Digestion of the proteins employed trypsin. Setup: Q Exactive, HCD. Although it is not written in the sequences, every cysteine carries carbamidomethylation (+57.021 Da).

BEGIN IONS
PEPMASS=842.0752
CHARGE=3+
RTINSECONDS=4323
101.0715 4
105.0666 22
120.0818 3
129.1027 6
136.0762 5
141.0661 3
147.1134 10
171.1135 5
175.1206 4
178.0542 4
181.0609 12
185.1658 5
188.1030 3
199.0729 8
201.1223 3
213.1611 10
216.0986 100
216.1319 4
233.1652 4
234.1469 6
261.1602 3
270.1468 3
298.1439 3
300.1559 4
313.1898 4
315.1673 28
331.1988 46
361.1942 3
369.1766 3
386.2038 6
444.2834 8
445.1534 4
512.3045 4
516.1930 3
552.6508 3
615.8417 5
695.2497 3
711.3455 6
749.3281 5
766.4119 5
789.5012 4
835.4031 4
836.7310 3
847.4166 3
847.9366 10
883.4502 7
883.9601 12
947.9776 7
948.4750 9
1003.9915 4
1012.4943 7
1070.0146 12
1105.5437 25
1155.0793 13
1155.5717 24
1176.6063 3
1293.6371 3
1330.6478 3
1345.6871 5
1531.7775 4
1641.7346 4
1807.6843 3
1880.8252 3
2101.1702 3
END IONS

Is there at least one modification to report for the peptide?
Negative.

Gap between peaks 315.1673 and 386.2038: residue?
A difference of 71.0365 is observed; it matches alanine (A), residue mass 71.0371.

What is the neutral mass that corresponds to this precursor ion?
2523.204 Da; that is (m/z − 1.00728) times 3.

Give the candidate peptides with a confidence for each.
SQVADEEAYSVDYARPEAVLPSK [0.99]

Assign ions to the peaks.
ion	m/z
y1	147.11
y2	234.15
y3	331.20
y4	444.28
y11 2+	615.84
y12	1345.69
y14 2+	766.41
y15 2+	847.94
y16 2+	883.45
y17 2+	947.98
y18 2+	1012.49
y19 2+	1070.01
y20 2+	1105.54
y21 2+	1155.08
b2	216.10
b3	315.17
b4	386.20
y1-H2O	129.10
y2-H2O	216.13
y3-H2O	313.19
y18-NH3 2+	1003.99
b2-NH3	199.07
b3-NH3	298.14
b4-NH3	369.18
a2	188.10
internal VA	171.11
internal VL-CO	185.17
internal VL	213.16
internal EAV	300.16
Imm-Q	101.07
Imm-Y	136.08
y17 2+ isotope	948.48
y21 2+ isotope	1155.57

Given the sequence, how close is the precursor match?
A theoretical m/z of 842.0782 puts the error at -3.6 ppm.

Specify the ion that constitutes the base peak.
Identity of m/z 216.0986: b2 - the first 2 residues (SQ), charge 1+.

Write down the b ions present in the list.
b2, b3 and b4.

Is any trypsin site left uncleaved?
Zero.